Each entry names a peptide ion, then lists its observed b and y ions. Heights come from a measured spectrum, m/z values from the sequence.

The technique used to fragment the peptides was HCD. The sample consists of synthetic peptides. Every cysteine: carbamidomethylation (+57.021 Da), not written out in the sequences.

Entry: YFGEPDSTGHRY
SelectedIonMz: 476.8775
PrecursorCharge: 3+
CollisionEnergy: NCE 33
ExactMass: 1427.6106
peakList:
  182.081: 0.05  # y1
  238.124: 0.04  # y3(2+)
  266.635: 0.02  # y4(2+)
  311.139: 0.07  # b2
  317.159: 0.03  # y5(2+)
  338.182: 0.08  # y2
  360.675: 0.08  # y6(2+)
  368.160: 0.04  # b3
  418.188: 0.05  # y7(2+)
  466.715: 1.00  # y8(2+)
  475.241: 0.08  # y3
  497.203: 0.02  # b4
  532.263: 0.31  # y4
  559.747: 0.06  # y10(2+)
  624.276: 0.01  # b11(2+)
  633.310: 0.20  # y5
  720.342: 0.48  # y6
  835.369: 0.36  # y7
  932.422: 0.51  # y8
  1061.465: 0.01  # y9
  1118.486: 0.03  # y10

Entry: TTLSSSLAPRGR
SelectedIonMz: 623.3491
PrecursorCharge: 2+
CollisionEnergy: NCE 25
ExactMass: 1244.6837
peakList:
  175.119: 0.58  # y1
  203.103: 0.47  # b2
  232.140: 0.29  # y2
  378.727: 0.21  # y7(2+)
  485.294: 0.49  # y4
  522.301: 0.86  # y10(2+)
  556.331: 0.44  # y5
  572.825: 0.41  # y11(2+)
  843.480: 1.00  # y8
  930.512: 0.36  # y9
  1071.579: 0.32  # b11

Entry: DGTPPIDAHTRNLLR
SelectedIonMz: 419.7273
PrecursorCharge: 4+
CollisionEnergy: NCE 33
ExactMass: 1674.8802
peakList:
  173.056: 0.09  # b2
  175.119: 0.41  # y1
  274.103: 0.07  # b3
  288.203: 0.06  # y2
  303.851: 0.08  # y7(3+)
  327.530: 0.13  # y8(3+)
  336.219: 0.02  # y5(2+)
  386.743: 0.17  # y6(2+)
  401.287: 0.05  # y3
  435.918: 0.46  # y11(3+)
  455.272: 0.12  # y7(2+)
  468.269: 0.28  # y12(3+)
  490.791: 0.56  # y8(2+)
  515.330: 0.04  # y4
  548.305: 0.66  # y9(2+)
  604.847: 0.50  # y10(2+)
  653.373: 1.00  # y11(2+)
  671.431: 0.16  # y5

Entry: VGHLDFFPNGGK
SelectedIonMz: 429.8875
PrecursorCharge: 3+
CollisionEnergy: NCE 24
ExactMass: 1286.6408
peakList:
  147.113: 0.01  # y1
  157.097: 0.01  # b2
  204.134: 0.01  # y2
  236.629: 0.35  # y5(2+)
  261.156: 0.09  # y3
  261.637: 0.02  # b5(2+)
  294.156: 0.02  # b3
  310.164: 0.03  # y6(2+)
  335.171: 0.02  # b6(2+)
  375.199: 0.13  # y4
  383.698: 0.01  # y7(2+)
  407.240: 0.01  # b4
  408.706: 0.02  # b7(2+)
  457.232: 0.01  # b8(2+)
  472.251: 1.00  # y5
  514.253: 0.01  # b9(2+)
  522.267: 0.07  # b5
  566.283: 0.01  # y10(2+)
  571.275: 0.01  # b11(2+)
  594.793: 0.02  # y11(2+)
  619.320: 0.03  # y6
  669.336: 0.36  # b6
  766.388: 0.01  # y7
  816.404: 0.06  # b7
  881.415: 0.01  # y8
  994.499: 0.01  # y9

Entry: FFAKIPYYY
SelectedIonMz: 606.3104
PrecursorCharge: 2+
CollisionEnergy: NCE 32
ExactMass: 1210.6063
peakList:
  182.081: 1.00  # y1
  295.144: 0.45  # b2
  345.145: 0.84  # y2
  352.710: 0.08  # b6(2+)
  366.181: 0.21  # b3
  434.242: 0.03  # b7(2+)
  494.276: 0.25  # b4
  508.208: 0.03  # y3
  605.261: 0.95  # y4
  607.360: 0.94  # b5
  704.413: 0.14  # b6
  718.345: 0.13  # y5
  846.440: 0.06  # y6
  867.476: 0.60  # b7
  917.477: 0.46  # y7
  1030.540: 0.14  # b8
  1064.545: 0.04  # y8

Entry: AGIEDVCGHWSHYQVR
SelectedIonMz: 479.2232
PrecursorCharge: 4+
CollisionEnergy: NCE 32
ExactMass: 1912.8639
peakList:
  129.066: 0.14  # b2
  175.119: 0.17  # y1
  242.150: 0.08  # b3
  274.187: 0.06  # y2
  351.688: 0.06  # y5(2+)
  402.246: 0.14  # y3
  443.868: 0.15  # y10(3+)
  476.891: 0.06  # y11(3+)
  488.243: 0.07  # y7(2+)
  515.233: 0.14  # y12(3+)
  556.773: 0.24  # y8(2+)
  558.248: 0.06  # y13(3+)
  565.309: 0.32  # y4
  585.284: 0.60  # y9(2+)
  585.288: 0.60  # b6
  665.299: 1.00  # y10(2+)
  702.368: 0.17  # y5
  714.833: 0.33  # y11(2+)
  772.347: 0.63  # y12(2+)
  789.400: 0.52  # y6
  836.868: 0.58  # y13(2+)
  975.480: 0.45  # y7

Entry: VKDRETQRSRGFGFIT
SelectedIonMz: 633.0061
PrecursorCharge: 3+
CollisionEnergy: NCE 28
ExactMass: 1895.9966
peakList:
  120.066: 0.96  # y1
  228.171: 0.09  # b2
  233.150: 0.27  # y2
  343.198: 0.06  # b3
  499.299: 0.08  # b4
  507.278: 0.25  # b8(2+)
  584.815: 0.16  # y10(2+)
  628.341: 0.56  # b5
  635.339: 1.00  # y11(2+)
  699.860: 0.16  # y12(2+)
  777.910: 0.09  # y13(2+)
  832.934: 0.44  # b14(2+)
  835.424: 0.10  # y14(2+)
  884.462: 0.14  # y8
  889.476: 0.16  # b15(2+)